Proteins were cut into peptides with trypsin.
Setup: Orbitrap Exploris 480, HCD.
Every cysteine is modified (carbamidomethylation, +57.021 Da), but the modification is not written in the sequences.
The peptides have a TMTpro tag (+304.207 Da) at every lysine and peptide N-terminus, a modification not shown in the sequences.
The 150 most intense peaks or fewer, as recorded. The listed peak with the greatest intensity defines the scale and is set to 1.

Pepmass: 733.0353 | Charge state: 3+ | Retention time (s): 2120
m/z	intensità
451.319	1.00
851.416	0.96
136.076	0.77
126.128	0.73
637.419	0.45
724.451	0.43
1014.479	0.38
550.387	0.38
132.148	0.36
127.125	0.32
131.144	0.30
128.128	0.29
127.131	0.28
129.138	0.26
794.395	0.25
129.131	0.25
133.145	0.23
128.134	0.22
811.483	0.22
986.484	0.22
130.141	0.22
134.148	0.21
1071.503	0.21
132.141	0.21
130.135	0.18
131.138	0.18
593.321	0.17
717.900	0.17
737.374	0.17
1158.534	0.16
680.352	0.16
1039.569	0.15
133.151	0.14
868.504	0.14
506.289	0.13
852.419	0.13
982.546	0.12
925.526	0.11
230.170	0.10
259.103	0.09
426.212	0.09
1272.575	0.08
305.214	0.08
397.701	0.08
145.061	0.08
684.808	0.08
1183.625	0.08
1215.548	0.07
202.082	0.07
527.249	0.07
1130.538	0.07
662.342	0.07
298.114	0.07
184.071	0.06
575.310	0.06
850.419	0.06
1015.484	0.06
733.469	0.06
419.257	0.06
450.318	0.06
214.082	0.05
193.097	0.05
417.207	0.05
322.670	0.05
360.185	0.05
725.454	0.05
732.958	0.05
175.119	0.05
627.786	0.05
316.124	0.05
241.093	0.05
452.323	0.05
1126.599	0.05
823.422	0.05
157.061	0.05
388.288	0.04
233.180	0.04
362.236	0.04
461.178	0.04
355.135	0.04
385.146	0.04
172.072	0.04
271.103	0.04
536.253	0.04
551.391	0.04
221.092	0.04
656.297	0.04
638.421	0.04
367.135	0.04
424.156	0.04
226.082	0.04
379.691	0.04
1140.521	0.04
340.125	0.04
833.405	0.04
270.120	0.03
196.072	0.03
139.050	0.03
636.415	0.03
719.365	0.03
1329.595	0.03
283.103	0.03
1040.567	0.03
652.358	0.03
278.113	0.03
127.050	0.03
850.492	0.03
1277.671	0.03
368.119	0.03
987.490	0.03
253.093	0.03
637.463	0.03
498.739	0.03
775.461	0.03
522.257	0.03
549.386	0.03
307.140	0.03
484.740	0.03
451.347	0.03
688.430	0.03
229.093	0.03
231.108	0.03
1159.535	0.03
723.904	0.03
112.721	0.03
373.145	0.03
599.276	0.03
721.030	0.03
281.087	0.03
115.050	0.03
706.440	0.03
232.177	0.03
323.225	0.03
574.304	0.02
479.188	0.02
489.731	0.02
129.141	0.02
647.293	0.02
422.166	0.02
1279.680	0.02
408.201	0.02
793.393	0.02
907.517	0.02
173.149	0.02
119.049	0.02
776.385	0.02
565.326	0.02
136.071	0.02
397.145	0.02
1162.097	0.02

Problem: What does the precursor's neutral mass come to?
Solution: Computed: 2196.084 Da. Method: (m/z − 1.00728) × 3.

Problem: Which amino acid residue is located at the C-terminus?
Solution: Lysine, symbol K.

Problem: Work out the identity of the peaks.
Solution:
451.319,y1 +K
550.387,y2 +V
637.419,y3 +S
724.451,y4 +S
811.483,y5 +S
868.504,y6 +G
925.526,y7 +G
982.546,y8 +G
1039.569,y9 +G
1126.599,y10 +S
1183.625,y11 +G
362.236,b1 +G
419.257,b2 +G
506.289,b3 +S
593.321,b4 +S
680.352,b5 +S
737.374,b6 +G
794.395,b7 +G
851.416,b8 +G
1014.479,b9 +Y
1071.503,b10 +G
1158.534,b11 +S
1215.548,b12 +G
1272.575,b13 +G
1329.595,b14 +G
706.440,y4-H2O
850.492,y6-H2O
907.517,y7-H2O
575.310,b4-H2O
662.342,b5-H2O
719.365,b6-H2O
776.385,b7-H2O
833.405,b8-H2O
1140.521,b11-H2O
565.326,a4
652.358,a5
823.422,a8
986.484,a9
1130.538,a11
115.050,int GG
127.050,int GS-H2O
145.061,int GS
172.072,int GGG
184.071,int SGG-H2O
193.097,int GY-CO
202.082,int SGG
221.092,int GY
229.093,int GGGG
259.103,int SGGG
278.113,int GGY
136.076,immonium Y
305.214,tag ion
126.128,reporter
127.125,reporter
127.131,reporter
128.128,reporter
128.134,reporter
129.131,reporter
129.138,reporter
129.141,reporter
130.135,reporter
130.141,reporter
131.138,reporter
131.144,reporter
132.141,reporter
132.148,reporter
133.145,reporter
133.151,reporter
134.148,reporter
452.323,y1 M+1
551.391,y2 M+1
638.421,y3 M+1
725.454,y4 M+1
852.419,b8 M+1
987.490,a9 M+1
1015.484,b9 M+1
1040.567,y9 M+1
1159.535,b11 M+1

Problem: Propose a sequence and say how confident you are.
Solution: GGSSSGGGYGSGGGGSSSVK
Estimated confidence: 0.99

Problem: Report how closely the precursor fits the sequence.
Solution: With a calculated m/z of 733.0374, the error comes to -2.9 ppm.